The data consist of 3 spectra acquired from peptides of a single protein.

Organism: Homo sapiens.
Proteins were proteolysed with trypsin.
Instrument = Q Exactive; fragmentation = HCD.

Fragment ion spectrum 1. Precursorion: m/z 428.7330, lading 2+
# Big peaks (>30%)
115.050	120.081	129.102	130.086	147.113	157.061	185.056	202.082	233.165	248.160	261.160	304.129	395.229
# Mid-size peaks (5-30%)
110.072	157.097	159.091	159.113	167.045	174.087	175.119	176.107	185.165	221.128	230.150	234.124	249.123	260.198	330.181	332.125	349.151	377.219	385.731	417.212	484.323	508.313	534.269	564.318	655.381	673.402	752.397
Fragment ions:
120.081 imm F
129.102 y1-H2O
130.086 y1-NH3
147.113 y1
174.087 a2
185.056 b2-NH3
202.082 b2
221.128 internal FT-CO
230.150 y2-H2O
233.165 internal FL-CO
248.160 y2
249.123 internal FT
261.160 internal FL
332.125 b3-NH3
349.151 b3
377.219 y3-H2O
395.229 y3
508.313 y4
655.381 y5
752.397 y6-NH3
Match: SNFLFTK, probability 99%

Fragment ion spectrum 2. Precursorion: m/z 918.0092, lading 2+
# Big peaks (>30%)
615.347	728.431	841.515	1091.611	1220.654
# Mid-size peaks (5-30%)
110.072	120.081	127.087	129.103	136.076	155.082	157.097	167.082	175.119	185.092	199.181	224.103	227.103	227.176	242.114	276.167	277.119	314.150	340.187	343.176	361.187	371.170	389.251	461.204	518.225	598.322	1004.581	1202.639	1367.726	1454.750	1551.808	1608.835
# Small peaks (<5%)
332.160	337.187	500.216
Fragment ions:
120.081 imm F
127.087 internal GP-CO
136.076 imm Y
155.082 internal GP
157.097 internal PS-CO
167.082 internal PS-H2O
175.119 y1
185.092 internal PS
199.181 a2
224.103 internal GPS-H2O
227.103 internal PE
227.176 b2
242.114 internal GPS
276.167 y2
277.119 internal FE
314.150 internal PSF-H2O
332.160 internal PSF
340.187 internal LPE
389.251 y3
461.204 internal PSFE
598.322 y5-NH3
615.347 b6
728.431 y6
841.515 y7
1004.581 y8
1091.611 y9
1202.639 b11-H2O
1220.654 b11
1367.726 y11
1454.750 y12
1551.808 y13
1608.835 y14
Match: LLGPSFESYLLPELTR, probability 99%

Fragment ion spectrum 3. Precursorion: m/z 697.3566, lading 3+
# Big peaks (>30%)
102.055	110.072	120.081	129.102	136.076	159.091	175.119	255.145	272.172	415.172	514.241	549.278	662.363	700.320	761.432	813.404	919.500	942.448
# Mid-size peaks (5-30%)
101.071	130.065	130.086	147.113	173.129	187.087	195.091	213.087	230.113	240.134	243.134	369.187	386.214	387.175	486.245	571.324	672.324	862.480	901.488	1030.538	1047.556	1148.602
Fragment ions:
101.071 imm Q
102.055 imm E
110.072 imm H
136.076 imm Y
159.091 imm W
175.119 y1
195.091 b2
230.113 internal TQ
243.134 internal LE
255.145 y2-NH3
272.172 y2
369.187 y3-NH3
386.214 y3
387.175 a4
415.172 b4
486.245 a5
514.241 b5
549.278 y4
662.363 y5
672.324 a6
700.320 b6
761.432 y6
813.404 b7
862.480 y7
901.488 y8-H2O
919.500 y8
942.448 b8
1030.538 y9-NH3
1047.556 y9
1148.602 y10
Match: HGGYVWLETQGTVIYNPR, probability 99%

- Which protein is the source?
  Endothelial PAS domain-containing protein 1 (EPAS1, Q99814).

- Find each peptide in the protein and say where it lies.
  HGGYVWLETQGTVIYNPR (313-330), SNFLFTK (386-392), LLGPSFESYLLPELTR (826-841).

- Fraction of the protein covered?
  The coverage comes to 41 of 870 residues, or 5%.